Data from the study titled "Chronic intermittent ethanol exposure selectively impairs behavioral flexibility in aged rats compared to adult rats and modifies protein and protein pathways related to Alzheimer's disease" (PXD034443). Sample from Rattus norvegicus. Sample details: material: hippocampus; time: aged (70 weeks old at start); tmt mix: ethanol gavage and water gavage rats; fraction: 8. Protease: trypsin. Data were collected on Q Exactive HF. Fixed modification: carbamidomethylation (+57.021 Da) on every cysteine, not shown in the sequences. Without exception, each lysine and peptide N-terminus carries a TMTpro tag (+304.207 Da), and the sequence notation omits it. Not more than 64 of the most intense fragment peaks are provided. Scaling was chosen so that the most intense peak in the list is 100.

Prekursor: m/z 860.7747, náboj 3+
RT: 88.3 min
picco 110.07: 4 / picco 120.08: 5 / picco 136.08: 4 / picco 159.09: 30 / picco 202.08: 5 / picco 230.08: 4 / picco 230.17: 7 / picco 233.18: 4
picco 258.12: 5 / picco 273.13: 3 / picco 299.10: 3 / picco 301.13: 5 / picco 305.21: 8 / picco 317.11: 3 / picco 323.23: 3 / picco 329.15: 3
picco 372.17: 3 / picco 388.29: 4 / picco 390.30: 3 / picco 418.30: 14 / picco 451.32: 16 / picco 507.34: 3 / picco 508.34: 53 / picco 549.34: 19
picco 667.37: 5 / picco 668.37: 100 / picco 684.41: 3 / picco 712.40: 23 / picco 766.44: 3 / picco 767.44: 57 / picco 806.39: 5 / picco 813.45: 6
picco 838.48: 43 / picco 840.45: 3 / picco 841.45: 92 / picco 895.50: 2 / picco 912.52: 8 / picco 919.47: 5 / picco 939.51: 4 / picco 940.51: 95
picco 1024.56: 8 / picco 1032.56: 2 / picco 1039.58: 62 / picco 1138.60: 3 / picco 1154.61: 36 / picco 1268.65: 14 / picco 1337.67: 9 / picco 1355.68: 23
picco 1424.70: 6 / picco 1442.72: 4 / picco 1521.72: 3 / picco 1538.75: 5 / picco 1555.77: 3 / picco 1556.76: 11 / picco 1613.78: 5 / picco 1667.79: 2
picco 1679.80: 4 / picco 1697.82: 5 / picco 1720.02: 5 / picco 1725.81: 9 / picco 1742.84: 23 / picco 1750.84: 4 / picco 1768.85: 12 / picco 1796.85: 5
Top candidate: LMYEVVDNSSNWAVCGK
Conf.: firm, 99%
Runners-up: none found
Modifications: only the fixed ones | Matched intensity: 89% | Backbone bonds with an ion: 16 of 16 | Species: Rattus norvegicus | Order not shown by the fragments: none
Ion assignments: y1 = 451.32 | y2 = 508.34 | y3 = 668.37 | y4 = 767.44 | y5 = 838.48 | y6 = 1024.56 | y7 = 1138.60 | b1 = 418.30 | b2 = 549.34 | b3 = 712.40 | b4 = 841.45 | b5 = 940.51 | b6 = 1039.58 | b7 = 1154.61 | b8 = 1268.65 | b9 = 1355.68 | b10 = 1442.72 | b11 = 1556.76 | b12 = 1742.84 | b9-H2O = 1337.67 | b10-H2O = 1424.70 | b11-H2O = 1538.75 | b12-NH3 = 1725.81 | b13-NH3 = 1796.85 | a1 = 390.30 | a3 = 684.41 | a4 = 813.45 | a5 = 912.52 | int. NS = 202.08 | int. DN = 230.08 | int. WA = 258.12 | int. NW-CO = 273.13 | int. DNS-H2O = 299.10 | int. NW = 301.13 | int. DNS = 317.11 | int. VDN = 329.15 | int. NWA = 372.17 | immonium Y = 136.08 | immonium W = 159.09 | whole tag = 305.21